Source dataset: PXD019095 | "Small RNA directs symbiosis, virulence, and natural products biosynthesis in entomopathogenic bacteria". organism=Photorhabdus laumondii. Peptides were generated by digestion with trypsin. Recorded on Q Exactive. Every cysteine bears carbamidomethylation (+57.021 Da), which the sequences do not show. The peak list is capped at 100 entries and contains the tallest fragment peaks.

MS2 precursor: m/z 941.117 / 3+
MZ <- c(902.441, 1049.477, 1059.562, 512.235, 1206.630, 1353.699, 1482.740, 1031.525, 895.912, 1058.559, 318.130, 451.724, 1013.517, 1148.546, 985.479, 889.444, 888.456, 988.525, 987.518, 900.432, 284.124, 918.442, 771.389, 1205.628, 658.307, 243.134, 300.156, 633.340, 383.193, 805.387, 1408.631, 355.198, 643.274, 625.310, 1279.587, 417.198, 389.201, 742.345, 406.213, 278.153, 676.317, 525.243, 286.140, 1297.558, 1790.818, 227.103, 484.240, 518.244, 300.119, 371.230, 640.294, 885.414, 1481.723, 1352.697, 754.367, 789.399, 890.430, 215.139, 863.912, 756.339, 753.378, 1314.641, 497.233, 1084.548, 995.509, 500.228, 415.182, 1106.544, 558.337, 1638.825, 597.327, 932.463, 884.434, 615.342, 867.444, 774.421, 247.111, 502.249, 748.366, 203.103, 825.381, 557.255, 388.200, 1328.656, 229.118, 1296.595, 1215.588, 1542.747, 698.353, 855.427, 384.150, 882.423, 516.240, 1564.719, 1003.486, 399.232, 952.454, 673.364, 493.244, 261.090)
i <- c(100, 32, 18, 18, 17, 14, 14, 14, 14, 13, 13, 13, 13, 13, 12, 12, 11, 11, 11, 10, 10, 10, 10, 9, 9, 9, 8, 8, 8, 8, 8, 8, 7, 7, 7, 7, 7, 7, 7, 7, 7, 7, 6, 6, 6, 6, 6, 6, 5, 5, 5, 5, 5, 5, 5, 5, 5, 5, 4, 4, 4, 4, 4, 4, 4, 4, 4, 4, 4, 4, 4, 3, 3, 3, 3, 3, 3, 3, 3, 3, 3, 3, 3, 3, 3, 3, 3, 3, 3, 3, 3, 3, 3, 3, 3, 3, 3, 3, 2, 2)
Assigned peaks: 203.103 = b2, 215.139 = int TI, 227.103 = int PE, 229.118 = int VE, 243.134 = int IE, 247.111 = int VM[+15.9949], 261.090 = int EM, 278.153 = y2, 284.124 = int PEG, 286.140 = int EGV, 300.119 = b3-H2O, 318.130 = b3, 383.193 = int PEGV, 384.150 = int PGDN, 388.200 = y3-H2O, 389.201 = a4, 406.213 = y3, 415.182 = int EGVE, 417.198 = b4, 451.724 = y8++, 493.244 = y9-CH4SO++, 497.233 = int PGDNI, 512.235 = int PEGVE, 516.240 = y9-H2O++, 518.244 = b5, 525.243 = y9++, 557.255 = b6-H2O, 633.340 = y5, 640.294 = y11++, 643.274 = int PEGVEM, 658.307 = b7-H2O, 676.317 = b7, 748.366 = y6, 771.389 = b8-H2O, 789.399 = b8, 805.387 = y7, 863.912 = y16-CH4SO++, 884.434 = y8-H2O, 885.414 = y8-NH3, 895.912 = y16++, 900.432 = b9-H2O, 902.441 = y8, 918.442 = b9, 952.454 = y17++, 985.479 = y9-CH4SO, 1013.517 = b10-H2O, 1031.525 = b10, 1049.477 = y9, 1084.548 = y10-CH4SO, 1148.546 = y10, 1215.588 = y11-CH4SO, 1279.587 = y11, 1314.641 = b13, 1408.631 = y12, 1542.747 = b15, 1564.719 = y14, 1790.818 = y16
Peptide: TTDVTGTIELPEGVEMVM[+15.9949]PGDNIQMK 99%
Calculated monoisotopic mass: 2820.3231 Da; Share of listed intensity explained: 65%; Backbone bonds with an ion: 20 of 25; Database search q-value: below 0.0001; Measured neutral mass: 2820.329 Da